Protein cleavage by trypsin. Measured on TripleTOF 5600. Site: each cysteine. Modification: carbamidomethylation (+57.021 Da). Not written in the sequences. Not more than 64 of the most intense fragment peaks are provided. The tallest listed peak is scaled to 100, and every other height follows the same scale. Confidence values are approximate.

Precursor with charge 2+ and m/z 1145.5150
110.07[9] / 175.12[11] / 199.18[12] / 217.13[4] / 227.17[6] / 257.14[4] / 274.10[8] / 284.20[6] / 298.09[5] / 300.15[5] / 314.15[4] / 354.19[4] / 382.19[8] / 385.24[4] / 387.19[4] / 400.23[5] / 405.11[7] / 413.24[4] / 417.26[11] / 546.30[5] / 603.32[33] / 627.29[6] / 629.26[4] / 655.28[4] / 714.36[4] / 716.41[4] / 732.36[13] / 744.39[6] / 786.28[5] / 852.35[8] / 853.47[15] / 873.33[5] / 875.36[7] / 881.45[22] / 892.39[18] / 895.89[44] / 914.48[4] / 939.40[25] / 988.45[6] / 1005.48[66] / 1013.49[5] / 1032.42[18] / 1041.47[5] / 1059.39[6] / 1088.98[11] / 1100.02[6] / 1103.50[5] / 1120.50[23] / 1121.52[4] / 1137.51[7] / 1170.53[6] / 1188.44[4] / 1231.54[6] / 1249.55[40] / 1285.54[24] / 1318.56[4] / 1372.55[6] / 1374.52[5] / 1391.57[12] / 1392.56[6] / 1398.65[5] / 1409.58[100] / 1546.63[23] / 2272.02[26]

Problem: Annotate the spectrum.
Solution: immonium H (110.07), y1 (175.12), a2 (199.18), b2 (227.17), int GES (274.10), b3 (284.20), int LGE (300.15), int LGES (387.19), y3-NH3 (400.23), int CED (405.11), b4 (413.24), y3 (417.26), y4 (546.30), y5 (603.32), y6-H2O (714.36), y6 (732.36), b7 (744.39), y7-NH3 (875.36), b8 (881.45), y7 (892.39), y14²⁺ (895.89), y15²⁺ (939.40), y8-NH3 (988.45), y8 (1005.48), a9 (1013.49), y17²⁺ (1032.42), b9 (1041.47), y18²⁺ (1088.98), y9-NH3 (1103.50), y9 (1120.50), b10 (1170.53), y10-H2O (1231.54), y10 (1249.55), b11 (1285.54), y11-H2O (1391.57), y11-NH3 (1392.56), b12 (1398.65), y11 (1409.58), y12 (1546.63)

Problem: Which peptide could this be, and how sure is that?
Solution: LLGESPFHCEDLCEGENKR
ID confidence: secure

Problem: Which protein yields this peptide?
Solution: A-kinase anchoring protein 4 (AKAP4, A0A286ZWH7), residues 644 to 662.